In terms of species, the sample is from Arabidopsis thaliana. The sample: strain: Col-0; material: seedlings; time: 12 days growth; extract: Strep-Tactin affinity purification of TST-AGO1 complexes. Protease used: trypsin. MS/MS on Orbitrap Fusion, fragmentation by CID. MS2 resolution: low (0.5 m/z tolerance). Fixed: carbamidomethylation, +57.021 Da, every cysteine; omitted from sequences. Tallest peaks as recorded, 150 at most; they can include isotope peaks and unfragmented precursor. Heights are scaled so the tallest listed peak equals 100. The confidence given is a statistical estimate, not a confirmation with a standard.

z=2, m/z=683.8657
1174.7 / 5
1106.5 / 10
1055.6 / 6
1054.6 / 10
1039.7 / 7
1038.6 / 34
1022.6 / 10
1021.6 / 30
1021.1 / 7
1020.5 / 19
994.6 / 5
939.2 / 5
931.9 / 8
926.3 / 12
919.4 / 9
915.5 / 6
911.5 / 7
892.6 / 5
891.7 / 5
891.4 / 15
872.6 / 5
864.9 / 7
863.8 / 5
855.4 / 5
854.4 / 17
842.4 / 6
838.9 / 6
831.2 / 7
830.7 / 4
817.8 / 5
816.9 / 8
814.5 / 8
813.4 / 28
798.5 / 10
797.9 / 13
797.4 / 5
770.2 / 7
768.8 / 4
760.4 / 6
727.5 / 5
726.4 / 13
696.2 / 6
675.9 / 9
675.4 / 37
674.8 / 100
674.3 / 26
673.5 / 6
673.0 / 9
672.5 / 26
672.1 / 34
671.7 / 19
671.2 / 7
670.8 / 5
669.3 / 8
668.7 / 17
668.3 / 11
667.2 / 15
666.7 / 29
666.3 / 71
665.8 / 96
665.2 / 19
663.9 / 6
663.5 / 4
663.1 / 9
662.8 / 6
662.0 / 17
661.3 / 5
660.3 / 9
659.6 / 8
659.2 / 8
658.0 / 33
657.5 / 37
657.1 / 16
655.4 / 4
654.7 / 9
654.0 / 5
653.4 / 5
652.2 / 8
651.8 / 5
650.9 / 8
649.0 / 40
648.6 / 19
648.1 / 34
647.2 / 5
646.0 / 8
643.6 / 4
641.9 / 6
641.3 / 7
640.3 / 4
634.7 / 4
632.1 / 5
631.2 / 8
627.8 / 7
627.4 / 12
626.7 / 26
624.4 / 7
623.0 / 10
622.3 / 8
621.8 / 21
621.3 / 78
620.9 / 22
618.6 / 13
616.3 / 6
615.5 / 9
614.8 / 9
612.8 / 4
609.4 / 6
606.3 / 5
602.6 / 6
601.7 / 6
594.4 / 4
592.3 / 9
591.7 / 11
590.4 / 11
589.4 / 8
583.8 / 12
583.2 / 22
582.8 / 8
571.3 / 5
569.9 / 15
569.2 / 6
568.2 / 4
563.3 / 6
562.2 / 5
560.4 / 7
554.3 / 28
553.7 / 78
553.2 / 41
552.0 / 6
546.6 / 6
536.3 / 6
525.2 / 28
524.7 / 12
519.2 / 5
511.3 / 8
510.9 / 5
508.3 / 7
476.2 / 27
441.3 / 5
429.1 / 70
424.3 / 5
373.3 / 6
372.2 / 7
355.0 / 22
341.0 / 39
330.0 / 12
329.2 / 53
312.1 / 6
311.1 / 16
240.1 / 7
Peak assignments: y3 +PGR = 329.2 | y4 +F = 476.2 | y5 +L = 589.4 | y6 +H = 726.4 | y7 +S = 813.4 | y9 +QL = 1054.6 | b4 = 441.3 | b5 +L = 554.3 | b6 +S = 641.3 | b8 +HL = 891.4 | b9 +F = 1038.6 | y5-H2O = 571.3 | b5-H2O = 536.3 | b6-NH3 = 624.4 | b7-H2O = 760.4 | b9-H2O = 1020.5 | b11-H2O = 1174.7 | prec-H2O(2+) = 674.8 | y6 isotope = 727.5 | y7 isotope = 814.5 | b9 isotope = 1039.7 | y9 isotope = 1055.6
Proposed sequence: SPQQLSHLFPGR - 99%
Modifications: none
Share of listed intensity explained: 18%
Bonds covered: 7 of 11
Observed mass: 1365.717 Da